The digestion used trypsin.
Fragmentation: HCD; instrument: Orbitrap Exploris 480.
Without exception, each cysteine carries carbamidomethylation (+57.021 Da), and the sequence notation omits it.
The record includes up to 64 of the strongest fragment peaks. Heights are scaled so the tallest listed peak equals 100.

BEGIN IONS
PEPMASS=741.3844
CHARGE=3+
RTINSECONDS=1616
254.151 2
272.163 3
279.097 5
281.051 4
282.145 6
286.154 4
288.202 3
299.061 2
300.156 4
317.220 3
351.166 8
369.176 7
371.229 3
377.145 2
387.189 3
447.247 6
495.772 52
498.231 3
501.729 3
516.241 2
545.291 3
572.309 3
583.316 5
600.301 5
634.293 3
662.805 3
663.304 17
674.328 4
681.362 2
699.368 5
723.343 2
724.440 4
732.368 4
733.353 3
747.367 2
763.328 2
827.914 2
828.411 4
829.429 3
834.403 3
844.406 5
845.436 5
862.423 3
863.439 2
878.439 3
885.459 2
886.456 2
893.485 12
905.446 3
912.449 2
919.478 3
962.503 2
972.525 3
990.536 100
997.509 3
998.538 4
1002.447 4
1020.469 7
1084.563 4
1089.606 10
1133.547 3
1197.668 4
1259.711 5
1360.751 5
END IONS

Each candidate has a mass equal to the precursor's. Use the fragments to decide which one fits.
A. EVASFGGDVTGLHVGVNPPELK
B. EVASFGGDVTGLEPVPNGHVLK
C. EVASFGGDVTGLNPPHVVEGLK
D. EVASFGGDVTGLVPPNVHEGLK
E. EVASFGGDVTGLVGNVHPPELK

(D)
How many b and y ions does each candidate match? 9 for A, 9 for B, 10 for C, 15 for D and 11 for E.

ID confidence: confident, 99%
Explained peaks:
990.536: y9
495.772: y9 2+
893.485: y8
1089.606: y10
369.176: b4-H2O
1020.469: b11
282.145: b3-H2O
447.247: y8 2+
1259.711: y12
583.316: y5
1360.751: y13
300.156: b3
674.328: internal PPNVHE
1002.447: b11-H2O
972.525: y9-H2O
1133.547: b12
634.293: internal PNVHEG
272.163: a3
317.220: y3
371.229: internal VTGL
387.189: b4
997.509: y20 2+
377.145: internal FGGD
763.328: b8
516.241: b5-H2O